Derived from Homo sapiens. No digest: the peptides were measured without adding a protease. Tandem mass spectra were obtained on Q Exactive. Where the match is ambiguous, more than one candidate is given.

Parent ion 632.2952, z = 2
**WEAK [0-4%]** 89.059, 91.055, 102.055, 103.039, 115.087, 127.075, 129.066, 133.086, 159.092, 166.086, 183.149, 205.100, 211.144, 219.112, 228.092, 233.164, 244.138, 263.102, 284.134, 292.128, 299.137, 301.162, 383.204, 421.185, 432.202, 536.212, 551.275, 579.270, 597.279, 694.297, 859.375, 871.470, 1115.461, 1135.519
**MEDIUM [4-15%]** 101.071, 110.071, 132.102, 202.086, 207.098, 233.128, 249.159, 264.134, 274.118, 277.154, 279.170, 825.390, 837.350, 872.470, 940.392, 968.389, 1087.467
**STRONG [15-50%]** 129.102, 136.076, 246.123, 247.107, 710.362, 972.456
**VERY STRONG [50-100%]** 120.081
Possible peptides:
- QYFDSRGMFI (very high, 99%)
Molecular formula: C58H82N14O16S
Calculated mass: 1262.5754 Da
Precursor error: +0.4 ppm
Explained intensity: 61%
Cleavages seen: 6 of 9
From protein: Transmembrane protein 18 (TMEM18, Q96B42)
Position in protein: 84-93
Neutral mass: 1262.576 Da
Order not shown by the fragments: S5-M8
Peak labels: 132.102 [y1] | 279.170 [y2] | 710.362 [y6] | 825.390 [y7] | 972.456 [y8] | 1135.519 [y9] | 292.128 [b2] | 274.118 [b2-H2O] | 421.185 [b3-H2O] | 536.212 [b4-H2O] | 837.350 [b7-NH3] | 968.389 [b8-NH3] | 1115.461 [b9-NH3] | 101.071 [a1] | 264.134 [a2] | 244.138 [SR internal] | 263.102 [FD internal] | 301.162 [SRG internal] | 432.202 [SRGM internal] | 120.081 [F immonium] | 136.076 [Y immonium]